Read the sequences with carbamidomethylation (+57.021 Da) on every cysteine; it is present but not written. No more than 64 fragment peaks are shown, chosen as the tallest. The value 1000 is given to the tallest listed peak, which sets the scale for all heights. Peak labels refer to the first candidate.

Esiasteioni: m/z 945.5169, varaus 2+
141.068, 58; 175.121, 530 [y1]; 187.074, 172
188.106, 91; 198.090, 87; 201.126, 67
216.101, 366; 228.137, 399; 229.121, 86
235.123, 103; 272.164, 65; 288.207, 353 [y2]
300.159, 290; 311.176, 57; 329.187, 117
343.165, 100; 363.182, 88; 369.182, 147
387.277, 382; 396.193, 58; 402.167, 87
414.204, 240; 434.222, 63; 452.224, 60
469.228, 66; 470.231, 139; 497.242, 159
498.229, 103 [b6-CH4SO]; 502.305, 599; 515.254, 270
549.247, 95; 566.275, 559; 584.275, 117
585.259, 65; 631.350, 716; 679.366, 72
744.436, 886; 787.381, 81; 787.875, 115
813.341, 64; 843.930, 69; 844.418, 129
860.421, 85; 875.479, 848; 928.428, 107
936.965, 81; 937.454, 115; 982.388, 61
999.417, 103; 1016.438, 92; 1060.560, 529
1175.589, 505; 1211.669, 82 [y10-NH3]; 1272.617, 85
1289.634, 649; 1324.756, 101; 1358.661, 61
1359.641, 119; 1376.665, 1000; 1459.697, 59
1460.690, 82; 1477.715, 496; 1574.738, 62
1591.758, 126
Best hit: M[Oxidation]GQAGTVLTLVNERDLR at M+1, doubtful, 20%; or AGIEKEELDLLIPHQAN, doubtful, 15%
The evidence is split between these peptides.
Observed mass: 1889.019 Da (M+1 peak)

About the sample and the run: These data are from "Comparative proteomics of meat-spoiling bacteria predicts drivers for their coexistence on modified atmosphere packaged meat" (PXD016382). enzyme=trypsin. How were the spectra acquired? On Q Exactive HF-X, using HCD.